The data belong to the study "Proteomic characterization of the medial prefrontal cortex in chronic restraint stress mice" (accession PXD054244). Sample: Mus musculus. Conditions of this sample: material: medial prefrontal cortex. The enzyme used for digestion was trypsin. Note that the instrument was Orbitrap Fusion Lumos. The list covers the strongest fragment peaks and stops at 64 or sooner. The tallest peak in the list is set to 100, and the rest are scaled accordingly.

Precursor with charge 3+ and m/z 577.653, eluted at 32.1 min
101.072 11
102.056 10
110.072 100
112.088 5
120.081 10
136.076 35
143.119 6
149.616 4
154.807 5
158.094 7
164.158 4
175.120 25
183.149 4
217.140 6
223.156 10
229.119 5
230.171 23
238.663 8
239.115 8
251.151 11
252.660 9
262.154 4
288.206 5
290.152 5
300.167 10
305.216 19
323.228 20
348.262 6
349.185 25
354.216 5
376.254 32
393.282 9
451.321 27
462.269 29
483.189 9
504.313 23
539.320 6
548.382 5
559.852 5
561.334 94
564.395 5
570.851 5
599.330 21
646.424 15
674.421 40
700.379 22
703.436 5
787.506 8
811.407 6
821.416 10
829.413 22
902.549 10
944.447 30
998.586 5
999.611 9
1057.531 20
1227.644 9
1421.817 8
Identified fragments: 101.072 (immonium Q); 102.056 (immonium E); 110.072 (immonium H); 112.088 (immonium R-NH3); 158.094 (y1-NH3); 175.120 (y1); 223.156 (int HI-CO); 229.119 (int LD); 239.115 (int TH); 251.151 (int HI); 262.154 (y2); 300.167 (y5^2); 305.216 (whole tag); 348.262 (a1); 349.185 (y3); 376.254 (b1); 462.269 (y4); 483.189 (int DETH); 504.313 (b2); 561.334 (b3); 599.330 (y5); 646.424 (a4); 674.421 (b4); 700.379 (y6); 787.506 (b5); 811.407 (y7-H2O); 829.413 (y7); 944.447 (y8); 1057.531 (y9); 1227.644 (y11)
Proposed peptide: [TMTpro]-AQGILDETHISSR
How sure: 99%
Modifications: a TMTpro tag on the N-terminus; Monoisotopic mass: 1729.9284 Da; Share of listed intensity explained: 71%; Bond coverage: 12 of 12; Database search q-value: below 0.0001; From protein: Nesprin-1 (Syne1, Q6ZWR6); Organism: Mus musculus; Precursor neutral mass: 1729.937 Da; Order not fixed by the main ion series: none